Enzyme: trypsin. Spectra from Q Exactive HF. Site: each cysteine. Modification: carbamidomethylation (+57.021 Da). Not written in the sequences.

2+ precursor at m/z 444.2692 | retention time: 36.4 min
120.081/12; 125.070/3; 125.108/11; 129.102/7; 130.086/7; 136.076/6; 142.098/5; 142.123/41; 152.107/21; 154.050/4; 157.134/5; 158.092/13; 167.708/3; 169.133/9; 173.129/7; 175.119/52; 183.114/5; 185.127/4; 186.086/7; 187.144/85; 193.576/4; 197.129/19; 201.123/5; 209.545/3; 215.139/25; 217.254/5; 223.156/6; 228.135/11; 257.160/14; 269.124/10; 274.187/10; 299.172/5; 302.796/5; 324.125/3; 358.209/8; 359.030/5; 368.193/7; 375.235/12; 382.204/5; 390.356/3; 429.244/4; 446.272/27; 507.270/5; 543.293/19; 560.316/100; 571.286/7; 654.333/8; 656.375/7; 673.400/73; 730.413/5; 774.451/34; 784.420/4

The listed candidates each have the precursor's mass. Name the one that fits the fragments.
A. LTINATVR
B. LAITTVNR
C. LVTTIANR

Select A (LTINATVR). The counts of b and y ions that match are 8 for A, 3 for B and 2 for C.

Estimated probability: 0.99
Fragment ions: y1-NH3 (158.09) | internal TV-CO (173.13) | y1 (175.12) | internal TV-H2O (183.11) | internal NA (186.09) | a2 (187.14) | b2-H2O (197.13) | internal TV (201.12) | b2 (215.14) | internal IN (228.14) | y2-NH3 (257.16) | y2 (274.19) | internal INA (299.17) | y3-NH3 (358.21) | y3 (375.24) | y4-NH3 (429.24) | y4 (446.27) | y5-NH3 (543.29) | y5 (560.32) | y6-NH3 (656.38) | y6 (673.40) | y7 (774.45)